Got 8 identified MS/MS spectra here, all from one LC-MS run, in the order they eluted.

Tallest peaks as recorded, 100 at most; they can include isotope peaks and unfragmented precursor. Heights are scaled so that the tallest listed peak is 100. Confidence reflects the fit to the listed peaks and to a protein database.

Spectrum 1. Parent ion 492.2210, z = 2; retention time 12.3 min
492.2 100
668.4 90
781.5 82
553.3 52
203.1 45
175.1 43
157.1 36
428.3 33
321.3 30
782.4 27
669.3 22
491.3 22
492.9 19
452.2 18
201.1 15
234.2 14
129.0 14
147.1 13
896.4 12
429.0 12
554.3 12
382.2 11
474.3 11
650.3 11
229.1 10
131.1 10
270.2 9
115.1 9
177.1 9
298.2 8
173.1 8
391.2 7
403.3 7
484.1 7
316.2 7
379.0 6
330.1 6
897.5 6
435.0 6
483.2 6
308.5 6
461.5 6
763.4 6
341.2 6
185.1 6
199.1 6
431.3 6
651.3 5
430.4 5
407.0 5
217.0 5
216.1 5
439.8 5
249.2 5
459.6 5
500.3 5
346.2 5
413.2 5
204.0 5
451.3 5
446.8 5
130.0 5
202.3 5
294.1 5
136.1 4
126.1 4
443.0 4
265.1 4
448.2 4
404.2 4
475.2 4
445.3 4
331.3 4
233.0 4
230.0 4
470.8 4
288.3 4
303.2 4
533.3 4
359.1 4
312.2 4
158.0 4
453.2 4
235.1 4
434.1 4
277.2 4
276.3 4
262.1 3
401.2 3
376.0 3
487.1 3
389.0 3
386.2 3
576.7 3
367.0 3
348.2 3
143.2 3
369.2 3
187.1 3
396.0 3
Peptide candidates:
- SDLDTMSSK [99%]
Molecular formula: C38H66N10O18S; Matched intensity: 50%; Backbone bonds with an ion: 8 of 8; Protein match: cellulase (Ccel_0736, B8I7V8); Protein's organism: Ruminiclostridium cellulolyticum; Residues whose order the peaks leave open: none
Ion assignments:
147.1 y1
234.2 y2
321.3 y3
452.2 y4
553.3 y5
668.4 y6
781.5 y7
391.2 y7^2
896.4 y8
203.1 b2
316.2 b3
431.3 b4
129.0 y1-H2O
303.2 y3-H2O
650.3 y6-H2O
763.4 y7-H2O
382.2 y7-H2O^2
185.1 b2-H2O
298.2 b3-H2O
413.2 b4-H2O
175.1 a2
288.3 a3
453.2 y4 isotope
554.3 y5 isotope
669.3 y6 isotope
782.4 y7 isotope
897.5 y8 isotope

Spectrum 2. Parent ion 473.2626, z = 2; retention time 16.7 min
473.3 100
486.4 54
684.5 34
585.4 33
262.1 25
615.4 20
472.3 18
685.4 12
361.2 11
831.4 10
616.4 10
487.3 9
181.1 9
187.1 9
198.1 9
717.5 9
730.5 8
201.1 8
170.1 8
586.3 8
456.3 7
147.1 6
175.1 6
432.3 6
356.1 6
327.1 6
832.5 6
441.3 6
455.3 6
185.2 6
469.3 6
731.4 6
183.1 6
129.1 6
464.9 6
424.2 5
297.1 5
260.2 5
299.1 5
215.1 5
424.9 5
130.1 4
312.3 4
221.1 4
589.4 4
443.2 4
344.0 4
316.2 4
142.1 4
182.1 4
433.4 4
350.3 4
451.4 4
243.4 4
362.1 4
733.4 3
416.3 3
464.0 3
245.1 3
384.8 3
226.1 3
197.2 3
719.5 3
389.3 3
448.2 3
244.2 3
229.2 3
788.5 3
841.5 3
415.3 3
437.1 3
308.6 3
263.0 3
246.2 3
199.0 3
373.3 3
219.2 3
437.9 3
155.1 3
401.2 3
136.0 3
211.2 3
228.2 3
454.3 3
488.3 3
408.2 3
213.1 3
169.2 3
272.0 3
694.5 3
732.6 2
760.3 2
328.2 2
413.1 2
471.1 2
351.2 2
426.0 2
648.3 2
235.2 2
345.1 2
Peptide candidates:
- NM(ox)VVPITR [99%]
Molecular formula: C40H72N12O12S; Matched intensity: 32%; Backbone bonds with an ion: 6 of 7; Protein match: Chemotaxis protein CheA (Ccel_2027, B8I3N0); Protein's organism: Ruminiclostridium cellulolyticum; Residues whose order the peaks leave open: I6-T7
Ion assignments:
175.1 y1
389.3 y3
486.4 y4
585.4 y5
684.5 y6
831.4 y7
262.1 b2
361.2 b3
469.3 y4-NH3
245.1 b2-NH3
443.2 b4-NH3
362.1 b3 isotope
487.3 y4 isotope
586.3 y5 isotope
685.4 y6 isotope
832.5 y7 isotope

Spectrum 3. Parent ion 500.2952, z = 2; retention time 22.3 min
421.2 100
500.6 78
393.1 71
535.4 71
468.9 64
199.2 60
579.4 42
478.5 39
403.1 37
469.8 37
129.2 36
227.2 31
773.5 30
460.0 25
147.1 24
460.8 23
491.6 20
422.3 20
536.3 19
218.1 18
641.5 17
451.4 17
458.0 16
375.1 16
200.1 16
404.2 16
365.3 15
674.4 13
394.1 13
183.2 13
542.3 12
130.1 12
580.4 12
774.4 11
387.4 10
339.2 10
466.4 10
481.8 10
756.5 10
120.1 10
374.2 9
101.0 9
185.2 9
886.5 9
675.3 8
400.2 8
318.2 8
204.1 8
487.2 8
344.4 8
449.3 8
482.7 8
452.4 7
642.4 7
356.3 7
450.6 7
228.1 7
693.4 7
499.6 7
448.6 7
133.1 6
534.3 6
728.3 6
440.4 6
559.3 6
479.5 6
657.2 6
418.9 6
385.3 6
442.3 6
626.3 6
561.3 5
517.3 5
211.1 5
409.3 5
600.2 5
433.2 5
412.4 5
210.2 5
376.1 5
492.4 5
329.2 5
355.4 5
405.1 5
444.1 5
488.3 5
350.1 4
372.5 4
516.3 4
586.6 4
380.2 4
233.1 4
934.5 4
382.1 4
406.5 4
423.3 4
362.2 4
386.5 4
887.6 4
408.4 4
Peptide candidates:
- ILVDNAKLN [90%]
Molecular formula: C44H78N12O14; Matched intensity: 17%; Backbone bonds with an ion: 6 of 8; Protein match: Trigger factor (tig, B8I8F4); Protein's organism: Ruminiclostridium cellulolyticum; Residues whose order the peaks leave open: N5-A6, K7-L8
Ion assignments:
133.1 y1
374.2 y3
559.3 y5
674.4 y6
773.5 y7
387.4 y7^2
886.5 y8
227.2 b2
626.3 b6
356.3 y3-H2O
542.3 y5-NH3
756.5 y7-NH3
199.2 a2
491.6 parent-H2O^2
774.4 y7 isotope
887.6 y8 isotope

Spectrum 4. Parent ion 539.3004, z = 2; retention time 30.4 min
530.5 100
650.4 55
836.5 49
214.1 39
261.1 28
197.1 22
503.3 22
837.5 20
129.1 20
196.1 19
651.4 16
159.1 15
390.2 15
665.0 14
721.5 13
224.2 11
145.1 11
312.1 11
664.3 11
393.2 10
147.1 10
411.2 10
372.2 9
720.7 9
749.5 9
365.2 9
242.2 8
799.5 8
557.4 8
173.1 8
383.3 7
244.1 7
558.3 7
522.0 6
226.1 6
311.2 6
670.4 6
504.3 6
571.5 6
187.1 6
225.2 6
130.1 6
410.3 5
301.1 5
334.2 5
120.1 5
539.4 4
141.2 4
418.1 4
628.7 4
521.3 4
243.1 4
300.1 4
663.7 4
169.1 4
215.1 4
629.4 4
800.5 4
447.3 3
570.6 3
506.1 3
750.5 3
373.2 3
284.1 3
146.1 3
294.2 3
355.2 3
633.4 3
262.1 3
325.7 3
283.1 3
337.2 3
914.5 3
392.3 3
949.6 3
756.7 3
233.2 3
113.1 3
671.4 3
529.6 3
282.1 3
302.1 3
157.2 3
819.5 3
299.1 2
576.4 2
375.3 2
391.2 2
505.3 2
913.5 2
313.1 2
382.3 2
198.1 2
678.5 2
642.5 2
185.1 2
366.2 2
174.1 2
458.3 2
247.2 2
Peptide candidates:
- QISVFLENK [99%]
Molecular formula: C49H80N12O15; Matched intensity: 61%; Backbone bonds with an ion: 8 of 8; Residues whose order the peaks leave open: none
Ion assignments:
147.1 y1
261.1 y2
390.2 y3
503.3 y4
650.4 y5
749.5 y6
836.5 y7
949.6 y8
242.2 b2
129.1 y1-H2O
244.1 y2-NH3
372.2 y3-H2O
633.4 y5-NH3
819.5 y7-NH3
224.2 b2-H2O
311.2 b3-H2O
312.1 b3-NH3
410.3 b4-H2O
411.2 b4-NH3
557.4 b5-H2O
670.4 b6-H2O
799.5 b7-H2O
913.5 b8-H2O
914.5 b8-NH3
214.1 a2
301.1 a3
530.5 parent-H2O^2
120.1 immonium F
391.2 y3 isotope
504.3 y4 isotope
651.4 y5 isotope
750.5 y6 isotope
837.5 y7 isotope

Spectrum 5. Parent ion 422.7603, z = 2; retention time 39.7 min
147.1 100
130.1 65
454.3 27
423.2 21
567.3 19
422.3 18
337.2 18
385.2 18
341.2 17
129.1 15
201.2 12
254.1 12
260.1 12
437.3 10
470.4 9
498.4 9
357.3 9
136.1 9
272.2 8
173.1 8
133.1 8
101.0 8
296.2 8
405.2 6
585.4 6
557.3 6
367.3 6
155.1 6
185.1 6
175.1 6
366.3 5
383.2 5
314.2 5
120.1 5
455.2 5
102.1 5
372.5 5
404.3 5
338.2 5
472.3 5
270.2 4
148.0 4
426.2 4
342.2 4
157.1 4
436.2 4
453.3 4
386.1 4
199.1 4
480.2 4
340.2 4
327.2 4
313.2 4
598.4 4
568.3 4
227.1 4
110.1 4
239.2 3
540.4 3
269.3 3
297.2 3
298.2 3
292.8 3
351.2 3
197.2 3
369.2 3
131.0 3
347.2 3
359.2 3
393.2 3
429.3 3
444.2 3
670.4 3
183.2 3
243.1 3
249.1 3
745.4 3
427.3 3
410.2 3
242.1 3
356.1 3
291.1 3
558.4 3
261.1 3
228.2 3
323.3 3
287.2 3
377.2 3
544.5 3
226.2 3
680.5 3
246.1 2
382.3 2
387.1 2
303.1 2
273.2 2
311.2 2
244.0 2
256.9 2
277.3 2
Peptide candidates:
- LSSSPLLK [90%]
- EAALVTLK [10%]
Different peptides fit this precursor.
Molecular formula: C38H69N9O12; Matched intensity: 42%; Backbone bonds with an ion: 5 of 7; Residues whose order the peaks leave open: L1-S2
Ion assignments (best match):
147.1 y1
470.4 y4
201.2 b2
472.3 b5
585.4 b6
129.1 y1-H2O
130.1 y1-NH3
183.2 b2-H2O
454.3 b5-H2O
567.3 b6-H2O
680.5 b7-H2O
173.1 a2
260.1 y2 or a3
357.3 b4-H2O or y7-H2O^2
455.2 b5-H2O isotope
568.3 b6-H2O isotope

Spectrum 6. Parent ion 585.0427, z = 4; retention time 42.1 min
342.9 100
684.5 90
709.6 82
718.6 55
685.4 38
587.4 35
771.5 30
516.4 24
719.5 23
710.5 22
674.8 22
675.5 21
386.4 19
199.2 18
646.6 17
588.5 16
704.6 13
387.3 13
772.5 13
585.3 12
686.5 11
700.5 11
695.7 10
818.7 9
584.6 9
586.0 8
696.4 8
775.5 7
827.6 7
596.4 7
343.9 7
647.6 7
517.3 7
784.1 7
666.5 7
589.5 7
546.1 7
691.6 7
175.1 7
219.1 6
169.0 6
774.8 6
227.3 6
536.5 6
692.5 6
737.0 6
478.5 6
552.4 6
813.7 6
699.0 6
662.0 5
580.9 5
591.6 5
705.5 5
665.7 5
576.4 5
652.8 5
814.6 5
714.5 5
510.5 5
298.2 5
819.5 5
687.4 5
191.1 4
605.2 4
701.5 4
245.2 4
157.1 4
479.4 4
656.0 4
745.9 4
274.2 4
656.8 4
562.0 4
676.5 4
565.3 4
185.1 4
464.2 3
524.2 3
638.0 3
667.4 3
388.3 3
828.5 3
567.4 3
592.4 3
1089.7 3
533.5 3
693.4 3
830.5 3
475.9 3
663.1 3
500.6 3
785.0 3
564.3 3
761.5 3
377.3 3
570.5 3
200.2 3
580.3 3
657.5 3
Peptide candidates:
- IIDLHTHSTASDGSMSPAELVR [99%]
Molecular formula: C98H161N29O35S; Matched intensity: 59%; Backbone bonds with an ion: 13 of 21; Protein match: PHP domain protein (Ccel_0818, B8I8G3); Protein's organism: Ruminiclostridium cellulolyticum; Residues whose order the peaks leave open: D3-H7, S8-A10, S11-D12
Ion assignments:
175.1 y1
274.2 y2
387.3 y3
516.4 y4
587.4 y5
684.5 y6
342.9 y6^2
771.5 y7
386.4 y7^2
704.6 y20^3
227.3 b2
830.5 b7
1089.7 b10
646.6 b12^2
674.8 b13^2
718.6 b14^2
157.1 y1-H2O
709.6 b14-H2O^2
818.7 b16-H2O^2
199.2 a2
388.3 y3 isotope
517.3 y4 isotope
588.5 y5 isotope
685.4 y6 isotope
772.5 y7 isotope

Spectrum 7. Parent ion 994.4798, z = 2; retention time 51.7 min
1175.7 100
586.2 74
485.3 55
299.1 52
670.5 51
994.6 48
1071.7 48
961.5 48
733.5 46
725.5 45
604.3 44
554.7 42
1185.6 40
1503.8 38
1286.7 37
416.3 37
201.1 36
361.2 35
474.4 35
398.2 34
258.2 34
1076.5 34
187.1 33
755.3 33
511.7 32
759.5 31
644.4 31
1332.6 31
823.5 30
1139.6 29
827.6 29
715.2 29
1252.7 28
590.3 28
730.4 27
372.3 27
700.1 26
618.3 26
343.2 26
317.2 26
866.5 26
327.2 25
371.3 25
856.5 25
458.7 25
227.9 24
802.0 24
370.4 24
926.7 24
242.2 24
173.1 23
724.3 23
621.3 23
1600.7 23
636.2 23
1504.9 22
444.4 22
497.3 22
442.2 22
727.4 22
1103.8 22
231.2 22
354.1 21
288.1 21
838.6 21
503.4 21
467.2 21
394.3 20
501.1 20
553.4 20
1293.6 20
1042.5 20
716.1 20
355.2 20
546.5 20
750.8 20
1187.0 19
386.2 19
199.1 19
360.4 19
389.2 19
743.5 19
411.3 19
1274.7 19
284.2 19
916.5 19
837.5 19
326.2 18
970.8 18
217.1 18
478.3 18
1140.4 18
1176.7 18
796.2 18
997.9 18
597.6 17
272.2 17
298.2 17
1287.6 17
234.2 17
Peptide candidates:
- AADLNGDGVVDAMDWAVLR [99%]
Molecular formula: C85H134N24O29S; Matched intensity: 19%; Backbone bonds with an ion: 9 of 18; Protein match: cellulase (Ccel_1298, B8I0S8); Protein's organism: Ruminiclostridium cellulolyticum; Residues whose order the peaks leave open: A1-D3, G6-G8, A12-M13, W15-R19
Ion assignments:
644.4 y5
759.5 y6
961.5 y8
1076.5 y9
1175.7 y10
1274.7 y11
1503.8 y14
258.2 b3
371.3 b4
485.3 b5
370.4 y3-NH3
467.2 b5-H2O
343.2 a4
1176.7 y10 isotope
1504.9 y14 isotope

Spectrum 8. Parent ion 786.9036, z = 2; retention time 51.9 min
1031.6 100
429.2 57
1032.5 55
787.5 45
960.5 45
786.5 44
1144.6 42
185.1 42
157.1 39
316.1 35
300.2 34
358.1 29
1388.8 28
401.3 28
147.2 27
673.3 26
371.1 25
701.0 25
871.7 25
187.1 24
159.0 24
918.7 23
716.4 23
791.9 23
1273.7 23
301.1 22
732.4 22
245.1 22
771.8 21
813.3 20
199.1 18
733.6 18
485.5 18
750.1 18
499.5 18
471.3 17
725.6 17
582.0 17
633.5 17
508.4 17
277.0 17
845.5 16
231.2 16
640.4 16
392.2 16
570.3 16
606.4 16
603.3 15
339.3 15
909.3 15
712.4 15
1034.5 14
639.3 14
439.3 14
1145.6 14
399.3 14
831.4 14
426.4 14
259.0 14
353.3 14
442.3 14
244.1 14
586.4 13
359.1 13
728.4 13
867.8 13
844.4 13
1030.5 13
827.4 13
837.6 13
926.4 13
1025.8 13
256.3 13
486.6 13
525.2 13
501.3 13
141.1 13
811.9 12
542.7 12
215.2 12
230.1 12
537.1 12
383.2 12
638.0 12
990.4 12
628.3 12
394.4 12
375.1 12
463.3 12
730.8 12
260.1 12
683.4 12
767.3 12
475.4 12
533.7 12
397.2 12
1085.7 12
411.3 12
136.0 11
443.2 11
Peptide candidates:
- IADEIADELEDVLK [99%]
Molecular formula: C68H113N15O27; Matched intensity: 33%; Backbone bonds with an ion: 9 of 13; Protein match: Flavodoxin/nitric oxide synthase (Ccel_2544, B8I6A7); Protein's organism: Ruminiclostridium cellulolyticum; Residues whose order the peaks leave open: I1-A2, E10-L13
Ion assignments:
147.2 y1
603.3 y5
716.4 y6
845.5 y7
960.5 y8
1031.6 y9
1144.6 y10
1273.7 y11
1388.8 y12
185.1 b2
300.2 b3
429.2 b4
728.4 b7
586.4 y5-NH3
827.4 y7-H2O
411.3 b4-H2O
157.1 a2
401.3 a4
1032.5 y9 isotope
1145.6 y10 isotope

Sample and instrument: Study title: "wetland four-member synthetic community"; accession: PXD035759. The sample: organism: Ruminiclostridium cellulolyticum + Desulfovibrio vulgaris + Methanospirillum hungatei + Methanosaeta concilii; strain: H10 + Hildenborough + JF-1 + GP6; material: cells (quad-culture cell pellet); medium: modified VM medium with 10 g/L cellulose. The sample was digested using trypsin. The fragmentation method was HCD, and the measurements were made on LTQ Orbitrap Elite. Fragment m/z values are accurate only to about 0.5.